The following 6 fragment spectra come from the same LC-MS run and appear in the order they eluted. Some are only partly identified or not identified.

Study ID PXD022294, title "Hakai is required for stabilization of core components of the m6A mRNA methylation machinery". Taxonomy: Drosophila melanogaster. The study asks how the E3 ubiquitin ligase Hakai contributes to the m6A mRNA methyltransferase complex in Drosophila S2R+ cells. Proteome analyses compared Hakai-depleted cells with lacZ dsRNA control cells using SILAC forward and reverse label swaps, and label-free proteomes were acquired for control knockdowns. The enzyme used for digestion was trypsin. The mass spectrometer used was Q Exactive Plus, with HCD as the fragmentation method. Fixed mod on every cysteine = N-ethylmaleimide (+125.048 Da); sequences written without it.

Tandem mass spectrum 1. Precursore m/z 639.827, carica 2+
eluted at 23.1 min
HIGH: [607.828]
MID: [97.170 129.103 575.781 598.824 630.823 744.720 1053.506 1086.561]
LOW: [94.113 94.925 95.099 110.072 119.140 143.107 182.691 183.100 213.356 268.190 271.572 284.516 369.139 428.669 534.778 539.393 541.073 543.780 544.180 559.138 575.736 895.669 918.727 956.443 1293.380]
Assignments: 1053.506: y10, 575.781: y11 2+ +P, 1086.561: y11-CH4SO, 543.780: y11-CH4SO 2+, 607.828: p-CH4SO 2+, 630.823: p-H2O 2+
Candidate: KPGTGLSNTTM(ox)R, low

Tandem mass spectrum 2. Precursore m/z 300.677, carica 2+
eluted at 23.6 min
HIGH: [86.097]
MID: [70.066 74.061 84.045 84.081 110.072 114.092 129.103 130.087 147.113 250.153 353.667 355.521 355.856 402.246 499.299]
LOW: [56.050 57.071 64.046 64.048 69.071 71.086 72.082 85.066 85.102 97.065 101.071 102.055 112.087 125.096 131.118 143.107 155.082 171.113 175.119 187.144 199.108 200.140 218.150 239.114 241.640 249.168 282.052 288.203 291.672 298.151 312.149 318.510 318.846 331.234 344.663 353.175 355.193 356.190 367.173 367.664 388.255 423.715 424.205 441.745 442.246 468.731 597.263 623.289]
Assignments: none made
Candidate: unidentified

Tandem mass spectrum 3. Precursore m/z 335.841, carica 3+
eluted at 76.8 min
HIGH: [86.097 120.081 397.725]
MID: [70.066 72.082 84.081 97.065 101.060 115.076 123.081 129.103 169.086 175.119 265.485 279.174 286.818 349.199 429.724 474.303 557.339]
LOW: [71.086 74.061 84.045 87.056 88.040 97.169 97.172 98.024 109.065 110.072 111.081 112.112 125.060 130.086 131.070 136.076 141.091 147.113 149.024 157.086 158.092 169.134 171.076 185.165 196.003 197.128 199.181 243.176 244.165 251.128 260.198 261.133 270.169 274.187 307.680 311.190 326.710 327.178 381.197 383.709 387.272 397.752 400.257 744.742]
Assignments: 175.119: y1 +R, 307.680: y4 2+ +RPW, 381.197: y5 2+ +M(ox), 429.724: y6 2+ +P, 286.818: y6 3+, 158.092: y1-NH3, 349.199: y5-CH4SO 2+, 397.725: y6-CH4SO 2+, 70.066: Imm-P, 120.081: Imm-F
Candidate: FPM(ox)RPWR, medium

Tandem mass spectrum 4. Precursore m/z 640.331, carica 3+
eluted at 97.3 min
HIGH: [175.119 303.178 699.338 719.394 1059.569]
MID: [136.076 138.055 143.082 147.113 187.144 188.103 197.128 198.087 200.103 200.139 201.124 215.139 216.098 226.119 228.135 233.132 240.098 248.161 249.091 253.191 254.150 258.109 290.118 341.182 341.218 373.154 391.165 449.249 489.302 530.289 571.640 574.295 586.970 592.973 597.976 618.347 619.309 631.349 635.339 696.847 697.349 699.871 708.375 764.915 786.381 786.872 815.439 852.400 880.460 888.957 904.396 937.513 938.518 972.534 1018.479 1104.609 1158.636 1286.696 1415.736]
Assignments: none made
Candidate: not identified

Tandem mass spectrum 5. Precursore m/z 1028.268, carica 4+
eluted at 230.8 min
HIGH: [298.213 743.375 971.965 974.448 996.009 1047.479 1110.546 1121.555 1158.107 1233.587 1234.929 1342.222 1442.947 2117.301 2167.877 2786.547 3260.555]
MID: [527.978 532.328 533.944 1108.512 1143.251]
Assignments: none made
Candidate: no reliable match

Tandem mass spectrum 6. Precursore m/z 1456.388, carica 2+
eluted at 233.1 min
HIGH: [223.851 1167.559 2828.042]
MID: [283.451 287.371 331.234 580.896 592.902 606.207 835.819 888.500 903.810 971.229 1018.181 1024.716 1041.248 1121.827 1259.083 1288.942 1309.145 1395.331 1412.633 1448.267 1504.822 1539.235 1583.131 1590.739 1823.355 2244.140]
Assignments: none made
Candidate: unknown